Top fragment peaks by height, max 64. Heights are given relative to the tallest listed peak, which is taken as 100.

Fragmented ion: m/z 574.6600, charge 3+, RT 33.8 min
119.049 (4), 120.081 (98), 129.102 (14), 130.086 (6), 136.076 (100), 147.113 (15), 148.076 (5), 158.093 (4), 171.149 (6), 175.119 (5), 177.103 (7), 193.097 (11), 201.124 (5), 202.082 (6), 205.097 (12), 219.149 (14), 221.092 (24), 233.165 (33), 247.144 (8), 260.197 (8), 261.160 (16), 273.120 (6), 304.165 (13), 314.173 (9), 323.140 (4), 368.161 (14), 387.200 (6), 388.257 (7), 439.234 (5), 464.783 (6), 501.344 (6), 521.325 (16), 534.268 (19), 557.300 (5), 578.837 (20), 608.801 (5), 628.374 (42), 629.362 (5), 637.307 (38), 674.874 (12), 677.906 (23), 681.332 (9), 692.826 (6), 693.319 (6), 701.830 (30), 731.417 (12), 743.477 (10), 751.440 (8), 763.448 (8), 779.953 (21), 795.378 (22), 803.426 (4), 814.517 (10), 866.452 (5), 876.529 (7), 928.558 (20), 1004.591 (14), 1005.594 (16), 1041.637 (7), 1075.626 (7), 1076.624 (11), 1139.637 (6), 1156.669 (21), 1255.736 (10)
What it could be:
#1 YGFVVDLNANKIQIK (confident, 99%)
Modified residues: none
Formula: C80H128N20O22
Share of listed intensity explained: 63%
Backbone bonds with an ion: 13 of 14
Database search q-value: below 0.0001
Species: Cellulophaga lytica
Precursor neutral mass: 1720.958 Da
Order not fixed by the main ion series: N10-K11
Ions assigned:
119.049 4 ?
120.081 98 imm. F
129.102 14 y1-H2O
130.086 6 y1-NH3
136.076 100 imm. Y
147.113 15 y1
148.076 5 ?
158.093 4 ?
171.149 6 ?
175.119 5 ?
177.103 7 GF-CO internal
193.097 11 a2
201.124 5 ?
202.082 6 ?
205.097 12 GF internal
219.149 14 FV-CO internal
221.092 24 b2
233.165 33 ?
247.144 8 FV internal
260.197 8 y2
261.160 16 ?
273.120 6 ?
304.165 13 GFV internal
314.173 9 VVD internal
323.140 4 ?
368.161 14 b3
387.200 6 ?
388.257 7 y3
439.234 5 ?
464.783 6 y8^2
501.344 6 y4
521.325 16 y9^2
534.268 19 ?
557.300 5 ?
578.837 20 y10^2
608.801 5 ?
628.374 42 y11^2
629.362 5 ?
637.307 38 ?
674.874 12 ?
677.906 23 y12^2
681.332 9 ?
692.826 6 ?
693.319 6 ?
701.830 30 ?
731.417 12 ?
743.477 10 y6
751.440 8 y13^2
763.448 8 ?
779.953 21 y14^2
795.378 22 ?
803.426 4 ?
814.517 10 y7
866.452 5 ?
876.529 7 ?
928.558 20 y8
1004.591 14 ?
1005.594 16 ?
1041.637 7 y9
1075.626 7 ?
1076.624 11 ?
1139.637 6 y10-NH3
1156.669 21 y10
1255.736 10 y11

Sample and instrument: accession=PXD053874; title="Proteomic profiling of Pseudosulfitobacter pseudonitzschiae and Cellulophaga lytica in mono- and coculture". The study's record names Cellulophaga lytica and Pseudosulfitobacter pseudonitzschiae. Cleavage enzyme: trypsin. These are HCD spectra acquired on Orbitrap Exploris 480.